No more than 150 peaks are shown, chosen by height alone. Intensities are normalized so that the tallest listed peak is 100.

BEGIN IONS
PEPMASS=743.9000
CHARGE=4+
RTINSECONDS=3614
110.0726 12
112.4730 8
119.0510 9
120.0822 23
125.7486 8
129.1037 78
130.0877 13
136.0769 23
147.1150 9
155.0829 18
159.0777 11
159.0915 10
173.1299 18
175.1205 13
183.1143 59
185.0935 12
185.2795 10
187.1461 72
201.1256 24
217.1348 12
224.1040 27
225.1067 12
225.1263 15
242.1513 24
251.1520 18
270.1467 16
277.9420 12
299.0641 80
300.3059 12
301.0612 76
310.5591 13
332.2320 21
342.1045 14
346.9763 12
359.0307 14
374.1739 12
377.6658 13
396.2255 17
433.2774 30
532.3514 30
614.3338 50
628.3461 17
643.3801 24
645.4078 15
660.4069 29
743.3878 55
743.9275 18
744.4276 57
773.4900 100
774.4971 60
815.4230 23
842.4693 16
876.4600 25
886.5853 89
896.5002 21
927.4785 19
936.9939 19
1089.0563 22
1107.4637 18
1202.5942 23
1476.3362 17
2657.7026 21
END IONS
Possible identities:
- ISSPGLQLWTHYDVM[+15.9949]DNLLIQVTGKK | 0.90
Molecular formula: C134H214N34O40S; Theoretical neutral mass: 2971.5477 Da; Share of listed intensity explained: 43%; Organism: Homo sapiens; Residues the ladder does not order: I1-S2, S3-L8, W9-L18, G24-K25
Peak assignments: y7 (773.4900), y8 (886.5853), y1-H2O (129.1037), y7 iso1 (774.4971), b2-H2O (183.1143), y5 (532.3514), y4 (433.2774), y6 (660.4069), b2 (201.1256), y6-NH3 (643.3801), Imm-Y (136.0769), y18++ (1089.0563), y3 (332.2320), y16-NH3++ (936.9939), a2 (173.1299), int PGLQ (396.2255), b3-H2O (270.1467), y1-NH3 (130.0877), Imm-H (110.0726), Imm-W (159.0915), y1 (147.1150)

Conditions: Sample: Homo sapiens. Proteins were proteolysed with trypsin. Fragmentation: HCD.